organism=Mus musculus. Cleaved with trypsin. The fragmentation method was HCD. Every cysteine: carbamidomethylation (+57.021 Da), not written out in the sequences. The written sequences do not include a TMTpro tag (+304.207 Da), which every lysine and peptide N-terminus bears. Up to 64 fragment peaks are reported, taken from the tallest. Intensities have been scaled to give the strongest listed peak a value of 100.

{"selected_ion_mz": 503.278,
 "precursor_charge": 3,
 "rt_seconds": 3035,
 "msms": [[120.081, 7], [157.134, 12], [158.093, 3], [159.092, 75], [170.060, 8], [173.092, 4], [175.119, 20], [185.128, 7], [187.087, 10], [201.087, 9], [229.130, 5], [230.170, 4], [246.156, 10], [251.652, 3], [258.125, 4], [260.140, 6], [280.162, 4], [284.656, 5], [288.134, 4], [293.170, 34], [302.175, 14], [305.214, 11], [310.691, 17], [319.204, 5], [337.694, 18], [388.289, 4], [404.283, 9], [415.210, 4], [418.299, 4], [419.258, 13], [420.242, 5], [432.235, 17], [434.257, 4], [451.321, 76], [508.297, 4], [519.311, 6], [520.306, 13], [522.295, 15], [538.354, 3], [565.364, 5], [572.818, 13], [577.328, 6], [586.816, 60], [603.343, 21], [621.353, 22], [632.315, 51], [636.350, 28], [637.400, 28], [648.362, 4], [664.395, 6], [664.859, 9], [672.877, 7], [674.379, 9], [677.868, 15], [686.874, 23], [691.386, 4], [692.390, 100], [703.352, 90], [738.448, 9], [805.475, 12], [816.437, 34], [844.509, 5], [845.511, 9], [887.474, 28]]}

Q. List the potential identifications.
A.
* NTTAIAEAWAR (0.99)

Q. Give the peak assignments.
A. 157.134 [int AI-CO], 158.093 [y(1)-NH3], 159.092 [immonium W], 173.092 [int TA], 175.119 [y(1)], 185.128 [int AI], 201.087 [int AE], 229.130 [y(2)-NH3], 246.156 [y(2)], 258.125 [int AW], 305.214 [intact tag], 415.210 [y(3)-NH3], 419.258 [b(1)], 432.235 [y(3)], 520.306 [b(2)], 603.343 [b(3)-H2O], 621.353 [b(3)], 632.315 [y(5)], 664.395 [a(4)], 674.379 [b(4)-H2O], 692.390 [b(4)], 703.352 [y(6)], 805.475 [b(5)], 816.437 [y(7)], 887.474 [y(8)]